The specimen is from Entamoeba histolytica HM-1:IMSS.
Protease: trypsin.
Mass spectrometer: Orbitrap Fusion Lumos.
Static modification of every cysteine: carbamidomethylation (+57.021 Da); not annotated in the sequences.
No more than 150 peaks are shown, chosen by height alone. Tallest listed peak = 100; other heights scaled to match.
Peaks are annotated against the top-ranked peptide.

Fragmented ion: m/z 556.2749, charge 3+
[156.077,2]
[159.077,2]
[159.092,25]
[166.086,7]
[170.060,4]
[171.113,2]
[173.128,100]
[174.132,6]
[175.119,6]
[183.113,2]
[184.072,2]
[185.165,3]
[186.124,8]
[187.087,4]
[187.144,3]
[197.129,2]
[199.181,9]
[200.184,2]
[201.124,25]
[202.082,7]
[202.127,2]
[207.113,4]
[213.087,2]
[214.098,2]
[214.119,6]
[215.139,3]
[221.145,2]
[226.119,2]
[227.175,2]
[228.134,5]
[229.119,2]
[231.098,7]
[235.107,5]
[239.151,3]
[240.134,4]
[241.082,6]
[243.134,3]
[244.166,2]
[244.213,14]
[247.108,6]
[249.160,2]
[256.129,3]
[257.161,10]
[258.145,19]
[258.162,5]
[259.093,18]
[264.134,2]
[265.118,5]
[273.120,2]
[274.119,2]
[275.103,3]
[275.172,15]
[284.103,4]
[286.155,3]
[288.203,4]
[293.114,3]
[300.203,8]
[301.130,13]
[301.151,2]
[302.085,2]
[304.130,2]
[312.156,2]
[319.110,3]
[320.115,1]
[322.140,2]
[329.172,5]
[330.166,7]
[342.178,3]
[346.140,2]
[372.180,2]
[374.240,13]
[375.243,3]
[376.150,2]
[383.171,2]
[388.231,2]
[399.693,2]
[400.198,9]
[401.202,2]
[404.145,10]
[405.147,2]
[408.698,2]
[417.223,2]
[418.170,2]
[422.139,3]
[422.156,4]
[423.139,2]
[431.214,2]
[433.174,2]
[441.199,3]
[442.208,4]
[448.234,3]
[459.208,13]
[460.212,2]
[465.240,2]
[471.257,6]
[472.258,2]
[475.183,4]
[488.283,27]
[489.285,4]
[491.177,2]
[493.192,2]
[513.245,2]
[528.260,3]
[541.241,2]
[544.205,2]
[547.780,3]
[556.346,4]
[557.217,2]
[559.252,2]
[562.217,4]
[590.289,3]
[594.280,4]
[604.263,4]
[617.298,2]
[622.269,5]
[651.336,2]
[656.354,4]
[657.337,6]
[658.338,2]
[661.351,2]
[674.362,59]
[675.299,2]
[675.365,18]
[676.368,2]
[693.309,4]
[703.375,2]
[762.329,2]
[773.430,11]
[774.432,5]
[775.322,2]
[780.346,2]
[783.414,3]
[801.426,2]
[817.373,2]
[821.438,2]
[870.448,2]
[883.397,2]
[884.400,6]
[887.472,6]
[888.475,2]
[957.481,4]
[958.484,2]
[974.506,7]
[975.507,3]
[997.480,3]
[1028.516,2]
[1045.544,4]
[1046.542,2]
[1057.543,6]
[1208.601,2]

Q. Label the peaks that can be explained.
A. y2 (275.172), y3 (374.240), y4 (488.283), y5 (674.362), y6 (773.430), y7 (887.472), y8 (974.506), y9 (1045.544), y10 (1208.601), b2 (201.124), b3 (330.166), b4 (459.208), b5 (622.269), b6 (693.309), b7 (780.346), y2-18 (257.161), y2-17 (258.145), y4-17 (471.257), y5-17 (657.337), y5-17^2 (329.172), y7-17 (870.448), y8-17 (957.481), y9-17 (1028.516), b2-18 (183.113), b3-18 (312.156), b4-18 (441.199), b5-18 (604.263), b6-18 (675.299), b7-18 (762.329), a2 (173.128), a4 (431.214), a5 (594.280), internal AS (159.077), internal SN-18 (184.072), internal NV-28 (186.124), internal SN (202.082), internal YA-28 (207.113), internal NV (214.119), internal IE-28 (215.139), internal VQ (228.134), internal EE-28 (231.098), internal YA (235.107), internal EE-18 (241.082), internal IE (243.134), internal VW-28 (258.162), internal EE (259.093), internal EY-28 (265.118), internal ASN (273.120), internal EY-18 (275.103), internal VW (286.155), internal EY (293.114), internal WN (301.130), internal SNV (301.151), internal YAS-18 (304.130), internal YAS (322.140), internal NVQ (342.178), internal NVW (400.198), internal EEY-18 (404.145), internal EEY (422.156), internal EEYA (493.192), internal WNVQ (528.260), imm. W (159.092), a2 13C (174.132), b2 13C (202.127), y3 13C (375.243), internal NVW 13C (401.202), internal EEY-18 13C (405.147), b4 13C (460.212), y4-17 13C (472.258), y4 13C (489.285), y5-17 13C (658.338), y5 13C (675.365), y5 13C2 (676.368), y6 13C (774.432), y7 13C (888.475), y8-17 13C (958.484), y8 13C (975.507), y9 13C (1046.542)

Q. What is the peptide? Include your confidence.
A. SIEEYASNVWNVQK (confidence 99%)

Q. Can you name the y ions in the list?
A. y2, y3, y4, y5, y6, y7, y8, y9 and y10.

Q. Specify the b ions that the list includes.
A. b2, b3, b4, b5, b6 and b7.

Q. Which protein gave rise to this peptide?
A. Alpha-1,4 glucan phosphorylase (EHI_138380, C4M3I0), residues 840 to 853 (other genes whose proteins hold it: 1).